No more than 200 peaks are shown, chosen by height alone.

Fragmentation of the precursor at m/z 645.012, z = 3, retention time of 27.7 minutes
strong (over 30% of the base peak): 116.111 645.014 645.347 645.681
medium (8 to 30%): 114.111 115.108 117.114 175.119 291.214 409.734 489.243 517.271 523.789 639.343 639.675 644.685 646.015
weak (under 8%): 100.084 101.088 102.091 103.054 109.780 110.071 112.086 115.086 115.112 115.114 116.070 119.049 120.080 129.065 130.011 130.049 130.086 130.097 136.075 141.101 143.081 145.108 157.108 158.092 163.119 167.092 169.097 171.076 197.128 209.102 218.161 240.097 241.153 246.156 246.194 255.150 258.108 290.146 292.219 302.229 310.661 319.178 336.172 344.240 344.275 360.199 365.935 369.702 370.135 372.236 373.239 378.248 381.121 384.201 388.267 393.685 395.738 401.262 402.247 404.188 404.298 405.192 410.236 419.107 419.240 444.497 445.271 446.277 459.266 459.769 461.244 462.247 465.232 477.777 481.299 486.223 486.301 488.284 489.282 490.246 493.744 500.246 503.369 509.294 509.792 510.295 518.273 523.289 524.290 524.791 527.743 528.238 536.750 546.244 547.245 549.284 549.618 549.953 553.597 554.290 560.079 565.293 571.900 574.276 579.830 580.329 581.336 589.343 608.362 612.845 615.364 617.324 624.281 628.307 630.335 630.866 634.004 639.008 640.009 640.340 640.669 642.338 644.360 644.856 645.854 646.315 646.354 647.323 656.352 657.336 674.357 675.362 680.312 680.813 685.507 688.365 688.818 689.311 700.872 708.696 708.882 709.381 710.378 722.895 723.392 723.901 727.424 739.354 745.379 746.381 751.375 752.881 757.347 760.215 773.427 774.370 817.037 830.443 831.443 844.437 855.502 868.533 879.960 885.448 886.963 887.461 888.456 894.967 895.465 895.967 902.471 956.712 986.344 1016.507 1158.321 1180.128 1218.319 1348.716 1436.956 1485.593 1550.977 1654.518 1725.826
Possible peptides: {"(itraq4)-TNEK(itraq4)VE(cam)LQELNDR": "40%", "(itraq4)-TNE(cam)K(itraq4)VELQELNDR": "25%"}
The peaks do not settle the modification site.
Ions assigned (top candidate):
mz,ion
175.119,y1
290.146,y2
404.188,y3
517.271,y4
774.370,y6
887.461,y7
722.895,y10++
844.437,y12++
246.156,b1
360.199,b2
489.243,b3
523.789,b6++
580.329,b7++
708.882,b9++
879.960,b12++
157.108,y1-H2O
158.092,y1-NH3
500.246,y4-NH3
628.307,y5-H2O
757.347,y6-NH3
218.161,a1
461.244,a3
639.008,parent-H2O+++
639.343,parent-NH3+++
645.014,parent+++
112.086,immonium R-NH3
145.108,tag ion
114.111,reporter
115.108,reporter
115.112,reporter
115.114,reporter
116.111,reporter
117.114,reporter
405.192,y3 iso1
462.247,a3 iso1
490.246,b3 iso1
518.273,y4 iso1
524.290,b6++ iso1
524.791,b6++ iso2
639.675,parent-NH3+++ iso1
640.009,parent-NH3+++ iso2
640.340,parent-NH3+++ iso3
645.347,parent+++ iso1
645.681,parent+++ iso2
646.015,parent+++ iso3
709.381,b9++ iso1
723.392,y10++ iso1

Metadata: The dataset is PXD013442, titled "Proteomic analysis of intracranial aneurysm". The sample derives from Homo sapiens. Conditions of this sample: material: brain vessel tissue; groups in itraq mix: control and three intracranial aneurysm subgroups (pooled). Digest: trypsin. Spectra were recorded on LTQ Orbitrap using HCD fragmentation.